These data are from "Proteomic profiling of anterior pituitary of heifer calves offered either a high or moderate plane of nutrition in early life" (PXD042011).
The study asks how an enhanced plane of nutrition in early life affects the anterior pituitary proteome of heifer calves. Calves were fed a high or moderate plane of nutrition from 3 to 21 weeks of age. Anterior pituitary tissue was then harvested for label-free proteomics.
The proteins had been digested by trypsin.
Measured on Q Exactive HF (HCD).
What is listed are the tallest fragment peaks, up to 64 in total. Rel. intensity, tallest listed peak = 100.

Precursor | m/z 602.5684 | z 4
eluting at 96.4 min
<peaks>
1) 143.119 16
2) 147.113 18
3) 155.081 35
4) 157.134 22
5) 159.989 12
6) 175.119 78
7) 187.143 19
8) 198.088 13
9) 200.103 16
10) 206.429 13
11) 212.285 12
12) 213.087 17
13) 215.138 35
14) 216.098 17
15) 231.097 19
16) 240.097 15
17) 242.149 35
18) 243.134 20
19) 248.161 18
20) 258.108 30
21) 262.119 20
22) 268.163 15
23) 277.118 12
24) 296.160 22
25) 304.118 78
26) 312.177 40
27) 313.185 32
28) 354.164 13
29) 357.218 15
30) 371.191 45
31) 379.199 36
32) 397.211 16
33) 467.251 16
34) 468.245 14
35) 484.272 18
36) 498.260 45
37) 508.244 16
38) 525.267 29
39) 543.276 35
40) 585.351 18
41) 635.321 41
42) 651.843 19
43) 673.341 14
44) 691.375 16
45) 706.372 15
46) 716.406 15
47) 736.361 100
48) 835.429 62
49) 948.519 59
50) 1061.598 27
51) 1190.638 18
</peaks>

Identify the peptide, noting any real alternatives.
QALTEFNTAIQEIIVTHWHR
Match probability: 99%

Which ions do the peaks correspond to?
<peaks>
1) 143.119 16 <?>
2) 147.113 18 <?>
3) 155.081 35 <?>
4) 157.134 22 <?>
5) 159.989 12 <?>
6) 175.119 78 <y1>
7) 187.143 19 <LT-CO internal>
8) 198.088 13 <NT-H2O internal>
9) 200.103 16 <b2>
10) 206.429 13 <?>
11) 212.285 12 <?>
12) 213.087 17 <TE-H2O internal>
13) 215.138 35 <LT internal>
14) 216.098 17 <NT internal>
15) 231.097 19 <TE internal>
16) 240.097 15 <QE-H2O internal>
17) 242.149 35 <IQ internal>
18) 243.134 20 <EI internal>
19) 248.161 18 <?>
20) 258.108 30 <QE internal>
21) 262.119 20 <FN internal>
22) 268.163 15 <?>
23) 277.118 12 <EF internal>
24) 296.160 22 <b3-NH3>
25) 304.118 78 <?>
26) 312.177 40 <y2>
27) 313.185 32 <b3>
28) 354.164 13 <?>
29) 357.218 15 <?>
30) 371.191 45 <IQE internal>
31) 379.199 36 <?>
32) 397.211 16 <b4-NH3>
33) 467.251 16 <?>
34) 468.245 14 <?>
35) 484.272 18 <IQEI internal>
36) 498.260 45 <y3>
37) 508.244 16 <?>
38) 525.267 29 <b5-H2O>
39) 543.276 35 <b5>
40) 585.351 18 <?>
41) 635.321 41 <y4>
42) 651.843 19 <?>
43) 673.341 14 <?>
44) 691.375 16 <?>
45) 706.372 15 <?>
46) 716.406 15 <y11++>
47) 736.361 100 <y5>
48) 835.429 62 <y6>
49) 948.519 59 <y7>
50) 1061.598 27 <y8>
51) 1190.638 18 <y9>
</peaks>